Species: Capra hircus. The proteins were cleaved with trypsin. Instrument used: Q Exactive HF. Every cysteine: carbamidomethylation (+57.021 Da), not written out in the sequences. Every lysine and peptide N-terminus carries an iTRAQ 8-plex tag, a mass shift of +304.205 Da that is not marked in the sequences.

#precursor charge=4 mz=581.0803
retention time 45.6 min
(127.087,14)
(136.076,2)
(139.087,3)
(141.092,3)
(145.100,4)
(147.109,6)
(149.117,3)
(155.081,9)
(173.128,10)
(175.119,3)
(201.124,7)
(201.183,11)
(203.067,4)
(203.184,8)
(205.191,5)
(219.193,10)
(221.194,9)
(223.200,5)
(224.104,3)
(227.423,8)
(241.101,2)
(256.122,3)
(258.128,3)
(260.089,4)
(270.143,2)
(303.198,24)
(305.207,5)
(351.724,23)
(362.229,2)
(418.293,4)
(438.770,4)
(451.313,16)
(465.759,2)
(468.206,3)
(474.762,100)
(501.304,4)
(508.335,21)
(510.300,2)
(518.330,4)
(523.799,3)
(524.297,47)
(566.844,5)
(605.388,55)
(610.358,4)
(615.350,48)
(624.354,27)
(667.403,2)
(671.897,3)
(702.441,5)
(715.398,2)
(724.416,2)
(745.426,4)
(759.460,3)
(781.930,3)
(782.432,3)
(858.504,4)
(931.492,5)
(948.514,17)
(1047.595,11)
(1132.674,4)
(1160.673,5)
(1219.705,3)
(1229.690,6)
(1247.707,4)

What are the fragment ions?
- 451.313: y1 +K
- 508.335: y2 +G
- 605.388: y3 +P
- 303.198: y3^2
- 702.441: y4 +P
- 351.724: y4^2
- 759.460: y5 +G
- 362.229: b1 +G
- 518.330: b2 +R
- 948.514: b6
- 474.762: b6^2
- 1047.595: b7 +V
- 524.297: b7^2
- 1160.673: b8 +L
- 1247.707: b9 +S
- 624.354: b9^2
- 724.416: b11^2 +LS
- 781.930: b12^2 +D
- 501.304: b2-NH3
- 745.426: b4-NH3
- 931.492: b6-NH3
- 465.759: b6-H2O^2
- 1229.690: b9-H2O
- 615.350: b9-H2O^2
- 671.897: b10-H2O^2
- 715.398: b11-H2O^2
- 1132.674: a8
- 1219.705: a9
- 127.087: internal GP-CO
- 155.081: internal GP
- 173.128: internal LS-CO
- 201.124: internal LS
- 203.067: internal SD
- 782.432: b12^2 isotope

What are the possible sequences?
{"GRPFADVLSLSDGPPGK": "99%"}

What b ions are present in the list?
b1, b2, b6, b7, b8, b9, b11 and b12.